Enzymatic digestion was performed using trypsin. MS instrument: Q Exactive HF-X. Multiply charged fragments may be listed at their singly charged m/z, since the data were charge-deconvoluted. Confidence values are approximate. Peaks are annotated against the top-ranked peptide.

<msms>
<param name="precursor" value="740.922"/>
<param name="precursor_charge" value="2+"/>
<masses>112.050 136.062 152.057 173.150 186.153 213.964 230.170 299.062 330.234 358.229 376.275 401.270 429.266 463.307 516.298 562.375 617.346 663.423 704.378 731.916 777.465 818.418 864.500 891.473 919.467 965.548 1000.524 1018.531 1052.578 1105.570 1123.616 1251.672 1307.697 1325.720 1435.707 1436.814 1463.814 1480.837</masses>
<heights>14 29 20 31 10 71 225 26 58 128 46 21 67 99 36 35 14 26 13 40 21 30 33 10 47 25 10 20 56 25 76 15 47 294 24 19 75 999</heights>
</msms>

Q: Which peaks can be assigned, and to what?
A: 376.275 is y(1); 463.307 is y(2); 562.375 is y(3); 663.423 is y(4); 777.465 is y(5); 864.500 is y(6); 965.548 is y(7); 1052.578 is y(8); 1123.616 is y(9); 358.229 is b(1); 429.266 is b(2); 516.298 is b(3); 617.346 is b(4); 704.378 is b(5); 818.418 is b(6); 919.467 is b(7); 1018.531 is b(8); 1105.570 is b(9); 1000.524 is b(8)-H2O; 330.234 is a(1); 401.270 is a(2); 891.473 is a(7); 731.916 is prec-H2O^2; 1480.837 is prec; 230.170 is tag ion

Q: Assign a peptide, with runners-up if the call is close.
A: (tmt)-QASTSNTVSK(tmt) - confident, 99%

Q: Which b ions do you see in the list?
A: b1, b2, b3, b4, b5, b6, b7, b8 and b9.

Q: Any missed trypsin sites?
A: No missed cleavages.

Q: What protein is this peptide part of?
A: Caveolae-associated protein 2 (CAVIN2, O95810), residues 104 to 113.

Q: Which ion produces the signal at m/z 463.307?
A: m/z 463.307 is due to y(2), that is, the last 2 residues (SK), charge 1+.